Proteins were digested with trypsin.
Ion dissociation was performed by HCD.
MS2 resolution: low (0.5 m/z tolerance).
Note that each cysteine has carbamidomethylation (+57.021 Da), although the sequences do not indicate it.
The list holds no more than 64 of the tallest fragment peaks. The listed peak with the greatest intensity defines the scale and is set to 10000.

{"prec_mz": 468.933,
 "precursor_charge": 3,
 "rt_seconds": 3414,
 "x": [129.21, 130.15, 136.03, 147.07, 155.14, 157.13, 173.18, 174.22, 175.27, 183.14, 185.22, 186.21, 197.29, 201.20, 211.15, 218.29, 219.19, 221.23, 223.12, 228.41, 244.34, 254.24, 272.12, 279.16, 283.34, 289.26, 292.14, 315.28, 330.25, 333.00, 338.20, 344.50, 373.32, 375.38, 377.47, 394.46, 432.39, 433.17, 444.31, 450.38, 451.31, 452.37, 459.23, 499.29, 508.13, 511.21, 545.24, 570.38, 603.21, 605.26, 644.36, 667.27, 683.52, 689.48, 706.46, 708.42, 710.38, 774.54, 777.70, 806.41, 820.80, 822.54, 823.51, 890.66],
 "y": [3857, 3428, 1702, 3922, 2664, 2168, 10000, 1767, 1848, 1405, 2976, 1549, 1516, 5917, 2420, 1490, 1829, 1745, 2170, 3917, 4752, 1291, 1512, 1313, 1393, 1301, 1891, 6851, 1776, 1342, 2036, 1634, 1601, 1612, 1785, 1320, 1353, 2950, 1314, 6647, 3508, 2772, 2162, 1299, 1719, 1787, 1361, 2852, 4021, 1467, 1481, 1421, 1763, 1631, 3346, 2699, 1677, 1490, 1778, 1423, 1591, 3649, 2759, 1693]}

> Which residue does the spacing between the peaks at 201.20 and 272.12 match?
The residue mass of alanine (A) is 71.04, which matches the gap of 70.92.

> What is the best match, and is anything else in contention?
AEALAEHLAALPAK
Reliability: secure

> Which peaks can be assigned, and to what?
147.07 y1, 218.29 y2, 315.28 y3, 499.29 y5, 570.38 y6, 683.52 y7, 511.21 y10++, 603.21 y12++, 201.20 b2, 272.12 b3, 129.21 y1-H2O, 183.14 b2-H2O, 254.24 b3-H2O, 173.18 a2, 244.34 a3